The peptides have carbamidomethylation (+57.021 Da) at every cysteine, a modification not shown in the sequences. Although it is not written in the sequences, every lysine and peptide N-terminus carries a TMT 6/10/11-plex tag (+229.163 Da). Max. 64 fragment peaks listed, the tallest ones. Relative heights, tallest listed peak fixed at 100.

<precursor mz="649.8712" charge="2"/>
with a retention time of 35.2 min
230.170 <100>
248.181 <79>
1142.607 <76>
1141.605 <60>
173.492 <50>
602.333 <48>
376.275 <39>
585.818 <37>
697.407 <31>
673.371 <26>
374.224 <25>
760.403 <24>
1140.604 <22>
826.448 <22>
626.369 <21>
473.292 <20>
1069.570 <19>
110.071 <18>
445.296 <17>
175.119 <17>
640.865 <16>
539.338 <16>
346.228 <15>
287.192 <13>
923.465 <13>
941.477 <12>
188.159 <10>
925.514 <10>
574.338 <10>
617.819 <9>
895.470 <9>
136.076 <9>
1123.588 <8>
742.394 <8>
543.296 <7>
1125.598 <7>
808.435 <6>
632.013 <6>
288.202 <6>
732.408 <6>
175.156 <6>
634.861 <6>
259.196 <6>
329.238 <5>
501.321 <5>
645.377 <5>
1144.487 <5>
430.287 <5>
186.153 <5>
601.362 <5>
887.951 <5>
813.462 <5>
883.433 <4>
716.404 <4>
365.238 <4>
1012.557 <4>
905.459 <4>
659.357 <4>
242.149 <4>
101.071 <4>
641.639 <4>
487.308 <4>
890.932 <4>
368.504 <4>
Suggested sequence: GSVEASYK - 0.99
Modified residues: only the fixed ones
Share of listed intensity explained: 50%
Bonds covered: 7 of 7
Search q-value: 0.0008
Protein match: Multifunctional fusion protein (PKM, A0A8D0Y5R0)
Residues: 1021-1028
Organism: Sus scrofa
Precursor neutral mass: 1297.728 Da
Cleavage: one end was not made by the enzyme
Explained peaks:
m/z 230.170: intact tag
m/z 602.333: b4
m/z 376.275: y1
m/z 697.407: y4
m/z 673.371: b5
m/z 374.224: b2
m/z 760.403: b6
m/z 826.448: y5
m/z 626.369: y3
m/z 473.292: b3
m/z 445.296: a3
m/z 640.865: p-H2O++
m/z 539.338: y2
m/z 346.228: a2
m/z 287.192: b1
m/z 923.465: b7
m/z 925.514: y6
m/z 574.338: a4
m/z 895.470: a7
m/z 136.076: imm. Y
m/z 742.394: b6-H2O
m/z 808.435: y5-H2O
m/z 732.408: a6
m/z 259.196: a1
m/z 645.377: a5
m/z 1012.557: y7
m/z 905.459: b7-H2O

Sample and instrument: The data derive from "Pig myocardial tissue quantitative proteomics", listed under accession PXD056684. The sample derives from Sus scrofa domesticus. Sample conditions: strain: Large White; material: myocardial tissue. Proteins were proteolysed with trypsin. Acquisition details: instrument Orbitrap Fusion, fragmentation HCD.